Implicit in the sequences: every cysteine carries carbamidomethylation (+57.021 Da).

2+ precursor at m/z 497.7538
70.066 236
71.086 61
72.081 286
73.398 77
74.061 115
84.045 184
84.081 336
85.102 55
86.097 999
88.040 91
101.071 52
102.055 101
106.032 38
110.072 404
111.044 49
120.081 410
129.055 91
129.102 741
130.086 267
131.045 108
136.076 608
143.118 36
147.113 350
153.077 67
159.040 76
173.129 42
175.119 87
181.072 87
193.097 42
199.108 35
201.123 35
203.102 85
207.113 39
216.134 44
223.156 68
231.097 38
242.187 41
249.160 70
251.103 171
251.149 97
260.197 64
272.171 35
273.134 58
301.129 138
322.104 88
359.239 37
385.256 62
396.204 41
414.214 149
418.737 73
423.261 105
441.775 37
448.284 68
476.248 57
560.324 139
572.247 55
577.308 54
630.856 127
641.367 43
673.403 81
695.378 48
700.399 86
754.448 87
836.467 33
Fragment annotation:
* 147.113 = y1 +K
* 260.197 = y2 +I
* 423.261 = y3 +Y
* 560.324 = y4 +H
* 673.403 = y5 +L
* 836.467 = y6 +Y
* 418.737 = y6++
* 159.040 = b1 +(+43.01)-D
* 322.104 = b2 +Y
* 572.247 = b4 +LH
* 129.102 = y1-H2O
* 130.086 = y1-NH3
* 242.187 = y2-H2O
* 131.045 = a1
* 223.156 = internal LH-CO
* 251.149 = internal LH
* 273.134 = internal HY-CO
* 301.129 = internal HY
* 414.214 = internal YLH
* 84.081 = imm K-NH3
* 86.097 = imm L/I
* 88.040 = imm D
* 110.072 = imm H
* 136.076 = imm Y
Best candidate: (+43.01)-DYLHYIK - 85%
Elemental formula: C47H67N11O13 | Explained intensity: 60% | Bond coverage: 6 of 6 | Observed mass: 993.493 Da

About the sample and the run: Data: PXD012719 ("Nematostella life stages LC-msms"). The specimen is from Nematostella vectensis. Protease used: trypsin. Fragmentation was carried out by HCD, with Q Exactive as the instrument.